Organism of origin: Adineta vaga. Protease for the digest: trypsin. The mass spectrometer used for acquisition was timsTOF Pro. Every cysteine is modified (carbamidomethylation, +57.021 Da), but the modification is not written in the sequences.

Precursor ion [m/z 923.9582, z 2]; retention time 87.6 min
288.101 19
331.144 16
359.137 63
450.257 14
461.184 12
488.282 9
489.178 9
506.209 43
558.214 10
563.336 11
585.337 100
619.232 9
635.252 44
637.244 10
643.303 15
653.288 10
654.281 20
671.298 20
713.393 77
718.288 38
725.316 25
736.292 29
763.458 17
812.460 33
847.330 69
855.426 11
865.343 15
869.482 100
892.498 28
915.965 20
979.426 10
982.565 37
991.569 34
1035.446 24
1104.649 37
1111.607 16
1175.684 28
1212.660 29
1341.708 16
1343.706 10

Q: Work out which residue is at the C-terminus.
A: Residue: arginine (R).

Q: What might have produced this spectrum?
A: [+42.0106]-MNAFETELGVQPEIAR
How sure: 99%
Could also be: none

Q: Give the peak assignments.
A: {"288.101": "b2", "331.144": "a3", "359.137": "b3", "488.282": "y4", "489.178": "b4-17", "506.209": "b4", "585.337": "y5", "635.252": "b5", "713.393": "y6", "718.288": "b6-18", "736.292": "b6", "812.460": "y7", "847.330": "b7-18", "865.343": "b7", "869.482": "y8", "982.565": "y9", "1035.446": "b9", "1111.607": "y10", "1212.660": "y11", "1341.708": "y12"}

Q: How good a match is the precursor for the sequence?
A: m/z (calc) = 923.9538; error = +4.7 ppm.

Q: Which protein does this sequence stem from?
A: ATP-dependent RNA helicase (XAT740_LOCUS30533, A0A815G232, Adineta ricciae), residues 1 to 16; number of other genes with the same peptide: 7.

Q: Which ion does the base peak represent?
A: The ion y5 accounts for m/z 585.337: the last 5 residues (PEIAR), charge 1+.